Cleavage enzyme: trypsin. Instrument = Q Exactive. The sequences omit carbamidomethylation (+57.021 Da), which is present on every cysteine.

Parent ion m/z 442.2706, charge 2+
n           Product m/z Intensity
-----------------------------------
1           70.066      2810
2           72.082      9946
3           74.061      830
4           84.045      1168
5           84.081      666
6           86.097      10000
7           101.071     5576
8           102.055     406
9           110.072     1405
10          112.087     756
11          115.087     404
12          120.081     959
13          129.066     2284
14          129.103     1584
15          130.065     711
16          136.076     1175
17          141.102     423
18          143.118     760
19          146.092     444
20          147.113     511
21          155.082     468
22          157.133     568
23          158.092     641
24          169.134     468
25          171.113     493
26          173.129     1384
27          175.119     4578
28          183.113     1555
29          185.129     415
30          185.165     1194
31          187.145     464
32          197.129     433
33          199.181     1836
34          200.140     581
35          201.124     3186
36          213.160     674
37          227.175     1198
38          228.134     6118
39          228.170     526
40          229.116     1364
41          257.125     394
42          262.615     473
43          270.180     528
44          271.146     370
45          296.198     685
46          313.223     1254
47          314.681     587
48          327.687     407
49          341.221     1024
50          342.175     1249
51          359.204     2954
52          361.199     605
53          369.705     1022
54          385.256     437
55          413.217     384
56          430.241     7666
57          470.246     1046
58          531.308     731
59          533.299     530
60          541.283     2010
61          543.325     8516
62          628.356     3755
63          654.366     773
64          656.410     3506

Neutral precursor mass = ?
With 1.00728 as the proton mass, (m/z − 1.00728) × 2 = 882.527 Da.

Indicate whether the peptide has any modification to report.
Nope.

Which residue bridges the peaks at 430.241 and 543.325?
The observed gap, 113.084, agrees with the residue mass of leucine or isoleucine (L/I), 113.084.

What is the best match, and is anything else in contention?
1) AGVLLAPSR, probability 0.99

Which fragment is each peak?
{"Imm-P": 70.066, "Imm-V": 72.082, "Imm-L/I": 86.097, "a2": 101.071, "Imm-R-NH3": 112.087, "b2": 129.066, "int LA-CO": 157.133, "y1-NH3": 158.092, "y1": 175.119, "int LA": 185.129, "int VL-CO": 185.165, "int LL-CO": 199.181, "a3": 200.140, "int VL": 213.160, "int LL": 227.175, "b3": 228.134, "int GVL": 270.180, "a4": 313.223, "b4": 341.221, "y3-NH3": 342.175, "y3": 359.204, "y4-NH3": 413.217, "y4": 430.241, "y5": 543.325, "y6": 656.410}

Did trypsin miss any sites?
No missed cleavages.

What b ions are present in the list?
b2, b3 and b4.

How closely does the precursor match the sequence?
Theoretical m/z = 442.2716, thus error = -2.3 ppm.